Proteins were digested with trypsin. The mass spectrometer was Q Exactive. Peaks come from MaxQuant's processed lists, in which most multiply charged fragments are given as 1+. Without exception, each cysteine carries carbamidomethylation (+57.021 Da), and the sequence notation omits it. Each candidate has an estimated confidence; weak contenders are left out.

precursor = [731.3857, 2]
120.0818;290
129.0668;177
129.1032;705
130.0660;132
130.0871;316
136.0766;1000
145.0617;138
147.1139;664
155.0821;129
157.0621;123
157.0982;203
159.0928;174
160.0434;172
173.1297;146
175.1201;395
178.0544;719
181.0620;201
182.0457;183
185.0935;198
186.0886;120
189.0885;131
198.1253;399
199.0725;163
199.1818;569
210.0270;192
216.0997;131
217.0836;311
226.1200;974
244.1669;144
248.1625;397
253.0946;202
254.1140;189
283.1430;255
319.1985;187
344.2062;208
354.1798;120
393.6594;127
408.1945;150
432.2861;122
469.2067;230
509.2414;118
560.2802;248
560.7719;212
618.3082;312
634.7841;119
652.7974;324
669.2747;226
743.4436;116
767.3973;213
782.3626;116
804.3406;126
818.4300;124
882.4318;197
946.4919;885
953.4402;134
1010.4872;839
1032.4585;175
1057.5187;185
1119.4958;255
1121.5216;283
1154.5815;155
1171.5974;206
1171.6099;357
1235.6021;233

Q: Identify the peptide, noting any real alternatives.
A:
- IIPQGADSTM(+15.99)LATK (prob. 99%)

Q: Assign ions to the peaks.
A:
- y1-H2O, 129.1032
- y1-NH3, 130.0871
- y1, 147.1139
- a2, 199.1818
- y2, 248.1625
- internal PQG, 283.1430
- y3, 319.1985
- internal PQGA, 354.1798
- y4, 432.2861
- internal PQGAD, 469.2067
- y11-H2O^2+, 560.7719
- y12^2+, 618.3082
- y7, 767.3973
- y8-CH4SO, 818.4300
- y8, 882.4318
- y10-CH4SO, 946.4919
- y10, 1010.4872
- y11-NH3, 1121.5216
- y12-CH4SO, 1171.6099
- y12, 1235.6021

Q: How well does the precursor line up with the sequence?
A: Calculation gives m/z 731.3845, hence an error of +1.6 ppm.

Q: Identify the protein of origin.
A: Nuclear pore complex protein Nup214 (NUP214, P35658), residues 1060 to 1073.

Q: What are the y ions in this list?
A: y1, y2, y3, y4, y7, y8, y10 and y12.